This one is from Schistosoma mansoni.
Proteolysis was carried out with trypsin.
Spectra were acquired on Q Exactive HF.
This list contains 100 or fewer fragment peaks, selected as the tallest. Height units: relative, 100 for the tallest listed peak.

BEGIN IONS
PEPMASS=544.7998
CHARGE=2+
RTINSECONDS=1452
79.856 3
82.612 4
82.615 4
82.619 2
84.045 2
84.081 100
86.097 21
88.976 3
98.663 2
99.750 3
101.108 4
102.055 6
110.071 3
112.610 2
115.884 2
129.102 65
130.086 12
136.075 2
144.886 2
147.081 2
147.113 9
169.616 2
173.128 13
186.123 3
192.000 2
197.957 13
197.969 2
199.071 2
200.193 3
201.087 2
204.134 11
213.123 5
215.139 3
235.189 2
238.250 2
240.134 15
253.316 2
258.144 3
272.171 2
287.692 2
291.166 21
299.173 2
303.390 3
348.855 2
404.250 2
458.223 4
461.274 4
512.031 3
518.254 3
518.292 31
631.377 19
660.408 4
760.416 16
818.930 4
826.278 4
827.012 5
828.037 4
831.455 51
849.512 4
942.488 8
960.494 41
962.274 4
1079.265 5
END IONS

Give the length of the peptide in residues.
11 residues long.

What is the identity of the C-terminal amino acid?
K = lysine.

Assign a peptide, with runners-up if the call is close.
1. KEAEIGGLSGK, 99%

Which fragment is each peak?
- E-H2O immonium, 84.045
- K-NH3 immonium, 84.081
- L/I immonium, 86.097
- a1, 101.108
- E immonium, 102.055
- y1-H2O, 129.102
- y1-NH3, 130.086
- y1, 147.113
- y2-H2O, 186.123
- internal EA, 201.087
- y2, 204.134
- b2-H2O, 240.134
- b2, 258.144
- y3, 291.166
- y4, 404.250
- b4, 458.223
- y5, 461.274
- y6, 518.292
- y7, 631.377
- y8, 760.416
- y9, 831.455
- b10, 942.488
- y10, 960.494

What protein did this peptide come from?
Paramyosin (A0A3Q0KIP4), residues 1069 to 1079 (shared; other genes: 3).

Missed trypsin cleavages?
1 skipped, after K1.

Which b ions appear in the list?
b2, b4 and b10.

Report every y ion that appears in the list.
y1, y2, y3, y4, y5, y6, y7, y8, y9 and y10.